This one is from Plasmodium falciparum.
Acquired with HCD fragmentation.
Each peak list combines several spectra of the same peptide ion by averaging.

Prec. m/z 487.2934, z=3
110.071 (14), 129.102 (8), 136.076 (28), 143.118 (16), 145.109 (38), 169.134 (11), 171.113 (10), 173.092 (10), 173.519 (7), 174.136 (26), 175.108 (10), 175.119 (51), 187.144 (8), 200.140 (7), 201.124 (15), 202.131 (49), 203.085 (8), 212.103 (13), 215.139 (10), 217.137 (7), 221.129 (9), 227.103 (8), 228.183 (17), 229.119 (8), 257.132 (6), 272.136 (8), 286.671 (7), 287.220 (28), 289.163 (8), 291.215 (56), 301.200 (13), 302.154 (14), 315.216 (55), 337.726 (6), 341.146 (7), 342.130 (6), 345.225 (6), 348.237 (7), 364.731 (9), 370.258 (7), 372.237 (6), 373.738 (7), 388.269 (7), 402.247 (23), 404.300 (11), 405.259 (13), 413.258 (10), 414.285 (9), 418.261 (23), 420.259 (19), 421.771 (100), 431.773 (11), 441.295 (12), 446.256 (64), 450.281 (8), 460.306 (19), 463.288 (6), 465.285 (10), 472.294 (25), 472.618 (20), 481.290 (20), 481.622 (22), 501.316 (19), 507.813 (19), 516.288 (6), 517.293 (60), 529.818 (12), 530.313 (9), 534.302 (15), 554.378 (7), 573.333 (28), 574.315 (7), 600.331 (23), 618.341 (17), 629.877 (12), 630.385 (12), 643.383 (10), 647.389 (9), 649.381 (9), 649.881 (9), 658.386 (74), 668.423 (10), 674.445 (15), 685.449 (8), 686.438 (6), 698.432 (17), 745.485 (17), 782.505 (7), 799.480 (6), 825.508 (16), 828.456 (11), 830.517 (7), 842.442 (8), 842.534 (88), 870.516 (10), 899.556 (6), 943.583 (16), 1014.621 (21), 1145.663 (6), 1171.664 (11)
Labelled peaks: [(175.119, "y1 +R"), (289.163, "y2 +N"), (402.247, "y3 +L"), (674.445, "y4 +K[iTRAQ4plex]"), (337.726, "y4^2"), (745.485, "y5 +A"), (842.534, "y6 +P"), (421.771, "y6^2"), (943.583, "y7 +T"), (472.294, "y7^2"), (1014.621, "y8 +A"), (507.813, "y8^2"), (1145.663, "y9 +M"), (573.333, "y9^2"), (629.877, "y10^2 +L"), (420.259, "y10^3"), (202.131, "b1 +[iTRAQ4plex]-G"), (315.216, "b2 +L"), (446.256, "b3 +M"), (517.293, "b4 +A"), (618.341, "b5 +T"), (529.818, "b8^2 +PAK[iTRAQ4plex]"), (643.383, "b10^2 +LN"), (272.136, "y2-NH3"), (364.731, "y5-NH3^2"), (825.508, "y6-NH3"), (413.258, "y6-NH3^2"), (463.288, "y7-H2O^2"), (600.331, "b5-H2O"), (174.136, "a1"), (287.220, "a2"), (418.261, "a3"), (481.290, "precursor-H2O^3"), (481.622, "precursor-NH3^3"), (173.092, "int. AT"), (203.085, "int. MA"), (441.295, "int. PAK[iTRAQ4plex]"), (554.378, "int. PAK[iTRAQ4plex]L"), (668.423, "int. PAK[iTRAQ4plex]LN"), (145.109, "whole tag"), (530.313, "b8^2 M+1"), (630.385, "y10^2 M+1")]
Putative peptide: [iTRAQ4plex]-GLMATPAK[iTRAQ4plex]LNR
Conf.: 0.99
Also possible: none close
PTMs: an iTRAQ 4-plex tag on the N-terminus and an iTRAQ 4-plex tag on K8
Chemical formula: C58[13C]6H114N18[15N]2O16S
Bond coverage: 10 of 10
Stretches of unproven order: none